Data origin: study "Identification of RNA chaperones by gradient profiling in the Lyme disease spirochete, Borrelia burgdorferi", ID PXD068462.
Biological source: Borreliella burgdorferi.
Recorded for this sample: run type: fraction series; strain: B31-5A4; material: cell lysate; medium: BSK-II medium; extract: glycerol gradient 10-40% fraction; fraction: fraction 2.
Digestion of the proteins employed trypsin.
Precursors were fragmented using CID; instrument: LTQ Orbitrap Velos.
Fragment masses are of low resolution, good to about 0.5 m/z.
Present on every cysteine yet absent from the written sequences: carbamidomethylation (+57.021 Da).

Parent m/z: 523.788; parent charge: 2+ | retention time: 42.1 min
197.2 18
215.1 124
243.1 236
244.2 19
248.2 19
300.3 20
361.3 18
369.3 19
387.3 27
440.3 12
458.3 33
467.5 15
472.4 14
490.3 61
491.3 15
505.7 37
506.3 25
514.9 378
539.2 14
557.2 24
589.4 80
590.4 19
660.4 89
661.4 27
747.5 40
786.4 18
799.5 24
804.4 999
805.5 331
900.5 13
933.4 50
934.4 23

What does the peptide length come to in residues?
Residues: 10.

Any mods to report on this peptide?
Modifications to report: none.

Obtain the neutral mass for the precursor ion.
First m/z − 1.00728, then × 2: 1045.561 Da.

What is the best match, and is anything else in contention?
1. LEGSAVEITK (99%)

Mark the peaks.
a2 at 215.1, b2 at 243.1, y2 at 248.2, y3 at 361.3, b4 at 387.3, b5-H2O at 440.3, b5 at 458.3, y4 at 490.3, y4 M+1 at 491.3, precursor-H2O++ at 514.9, b6 at 557.2, y5 at 589.4, y5 M+1 at 590.4, y6 at 660.4, y6 M+1 at 661.4, y7 at 747.5, b8 at 799.5, y8 at 804.4, y8 M+1 at 805.5, b9 at 900.5, y9 at 933.4, y9 M+1 at 934.4